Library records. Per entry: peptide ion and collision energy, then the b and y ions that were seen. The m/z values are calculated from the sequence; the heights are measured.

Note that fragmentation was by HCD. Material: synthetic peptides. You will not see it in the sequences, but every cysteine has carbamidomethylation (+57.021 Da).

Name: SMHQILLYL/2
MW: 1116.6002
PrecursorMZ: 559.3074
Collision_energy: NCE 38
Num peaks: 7
132.102 31 y1
295.165 44 y2
356.139 39 b3
484.197 96 b4
597.281 100 b5
710.365 67 b6
823.449 13 b7

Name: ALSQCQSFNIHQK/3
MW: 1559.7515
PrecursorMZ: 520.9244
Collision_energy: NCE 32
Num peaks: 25
147.113 19 y1
185.128 99 b2
206.619 1 y3²⁺
263.161 2 y4²⁺
272.160 10 b3
275.171 44 y2
320.182 4 y5²⁺
393.716 5 y6²⁺
400.219 2 b4
412.230 100 y3
437.233 9 y7²⁺
501.262 5 y8²⁺
525.314 27 y4
560.250 4 b5
581.277 66 y9²⁺
639.357 53 y5
645.306 8 y10²⁺
688.308 2 b6
688.822 61 y11²⁺
745.364 6 y12²⁺
775.340 1 b7
786.426 33 y6
873.458 64 y7
1001.516 18 y8
1161.547 44 y9

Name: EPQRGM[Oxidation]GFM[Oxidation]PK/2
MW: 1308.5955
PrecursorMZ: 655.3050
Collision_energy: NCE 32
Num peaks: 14
147.113 8 y1
244.166 100 y2
391.201 9 y3
460.208 4 b8²⁺
511.262 5 b4
533.726 3 b9²⁺
568.284 1 b5
590.784 35 y10²⁺
595.291 6 y5
715.319 2 b6
772.341 2 b7
799.348 4 y7
919.409 9 b8
1066.444 24 b9

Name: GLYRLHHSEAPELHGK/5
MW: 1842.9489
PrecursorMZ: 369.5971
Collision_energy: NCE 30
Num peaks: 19
147.113 20 y1
171.100 27 y3²⁺
171.113 9 b2
204.134 39 y2
227.642 23 y4²⁺
340.690 55 y6²⁺
341.193 100 y3
368.853 4 y10³⁺
376.208 4 y7²⁺
454.277 20 y4
482.759 4 b8²⁺
484.246 7 y9²⁺
490.277 3 b4
547.281 13 b9²⁺
582.799 4 b10²⁺
583.320 23 y5
680.373 27 y6
740.420 15 b6
751.410 4 y7

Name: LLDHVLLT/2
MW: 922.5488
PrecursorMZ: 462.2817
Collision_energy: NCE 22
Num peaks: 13
120.066 100 y1
227.175 49 b2
233.150 33 y2
346.211 13 b6²⁺
402.753 28 b7²⁺
405.740 6 y7²⁺
479.261 9 b4
578.330 52 b5
582.361 4 y5
691.414 90 b6
697.388 95 y6
804.498 81 b7
810.472 53 y7

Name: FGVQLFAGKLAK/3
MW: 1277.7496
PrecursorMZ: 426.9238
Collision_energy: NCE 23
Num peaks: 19
147.113 8 y1
205.097 20 b2
218.150 2 y2
294.197 6 y6²⁺
304.166 4 b3
331.234 2 y3
367.732 12 y7²⁺
424.274 13 y8²⁺
432.224 10 b4
459.329 2 y4
488.303 22 y9²⁺
516.350 11 y5
537.837 33 y10²⁺
545.308 13 b5
566.348 100 y11²⁺
587.388 23 y6
692.377 4 b6
734.456 17 y7
847.540 7 y8

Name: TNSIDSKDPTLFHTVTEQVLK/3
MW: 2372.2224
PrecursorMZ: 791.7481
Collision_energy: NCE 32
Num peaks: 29
147.113 74 y1
216.098 100 b2
244.166 10 y4²⁺
260.197 53 y2
303.130 64 b3
359.265 21 y3
431.201 9 b8²⁺
487.324 11 y4
527.798 38 y9²⁺
531.241 12 b5
616.366 10 y5
618.273 10 b6
717.414 38 y6
746.368 13 b7
756.925 85 y13²⁺
779.381 16 b14²⁺
814.438 63 y14²⁺
816.483 31 y7
861.395 58 b8
878.486 13 y15²⁺
917.530 76 y8
922.002 18 y16²⁺
943.960 17 b17²⁺
979.515 59 y17²⁺
1007.989 25 b18²⁺
1036.057 26 y18²⁺
1054.589 43 y9
1079.573 37 y19²⁺
1319.648 14 b12

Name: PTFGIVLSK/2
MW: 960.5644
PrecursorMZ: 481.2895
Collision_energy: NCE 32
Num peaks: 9
147.113 77 y1
199.108 66 b2
234.145 57 y2
347.229 37 y3
446.297 28 y4
615.350 21 b6
616.403 49 y6
763.471 81 y7
864.519 100 y8

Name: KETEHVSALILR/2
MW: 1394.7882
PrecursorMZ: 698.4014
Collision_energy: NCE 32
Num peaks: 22
175.119 48 y1
258.145 17 b2
288.203 11 y2
359.193 8 b3
401.287 10 y3
454.787 30 y8²⁺
488.235 13 b4
514.371 8 y4
519.309 5 y9²⁺
569.833 41 y10²⁺
585.408 14 y5
625.294 21 b5
634.354 21 y11²⁺
672.440 100 y6
724.362 27 b6
771.509 73 y7
811.394 4 b7
908.568 77 y8
995.516 8 b9
1037.610 26 y9
1108.600 9 b10
1138.658 45 y10

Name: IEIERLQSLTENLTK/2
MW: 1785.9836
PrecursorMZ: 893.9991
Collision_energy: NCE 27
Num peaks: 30
147.113 48 y1
243.134 23 b2
248.160 100 y2
361.245 31 y3
475.287 45 y4
592.338 6 b10²⁺
604.330 22 y5
641.362 17 b5
651.872 23 y11²⁺
656.859 15 b11²⁺
705.378 46 y6
713.880 49 b12²⁺
716.394 4 y12²⁺
754.446 12 b6
770.422 64 b13²⁺
772.936 100 y13²⁺
818.462 14 y7
820.946 25 b14²⁺
837.457 4 y14²⁺
882.504 63 b7
905.494 34 y8
969.536 18 b8
1033.552 6 y9
1082.620 64 b9
1146.636 12 y10
1183.668 24 b10
1312.711 47 b11
1426.754 26 b12
1539.838 40 b13
1640.885 16 b14